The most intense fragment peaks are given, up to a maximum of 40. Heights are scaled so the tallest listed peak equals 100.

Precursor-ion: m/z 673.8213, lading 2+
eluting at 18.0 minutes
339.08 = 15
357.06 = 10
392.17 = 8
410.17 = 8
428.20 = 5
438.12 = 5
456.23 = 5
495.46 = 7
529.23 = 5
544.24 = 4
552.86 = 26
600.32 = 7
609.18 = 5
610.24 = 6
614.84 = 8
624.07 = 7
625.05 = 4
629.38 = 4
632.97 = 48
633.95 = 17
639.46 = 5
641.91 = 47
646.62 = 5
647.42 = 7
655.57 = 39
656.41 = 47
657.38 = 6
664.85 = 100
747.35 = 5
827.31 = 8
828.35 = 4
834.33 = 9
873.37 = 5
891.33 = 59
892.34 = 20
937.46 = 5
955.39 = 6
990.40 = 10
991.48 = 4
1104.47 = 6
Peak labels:
y4 392.17
y5 +H 529.23
y8 +SM[Oxidation]A 834.33
y9 +G 891.33
y10 +V 990.40
y11 +N 1104.47
y11(2+) 552.86
y12(2+) +L 609.18
b3 +ELN 357.06
b4 +V 456.23
b9 955.39
y9-H2O 873.37
b3-H2O 339.08
b4-H2O 438.12
b9-H2O 937.46
a4 428.20
prec-H2O(2+) 664.85
y9 M+1 892.34
y10 M+1 991.48
Shortlist:
1) ELNVGSM[Oxidation]AHSTGK | very high
Modifications: oxidation on M7
Elemental formula: C54H91N17O21S
Monoisotopic mass: 1345.6296 Da
Mass error: -1.2 ppm
Bond coverage: 7 of 12
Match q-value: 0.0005
Order not fixed by the main ion series: S6-A8, S10-K13

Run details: Cleavage enzyme: trypsin. The instrument in this experiment was LTQ Orbitrap Velos; ions were fragmented by CID. Expect fragment mass errors of up to 0.5 m/z.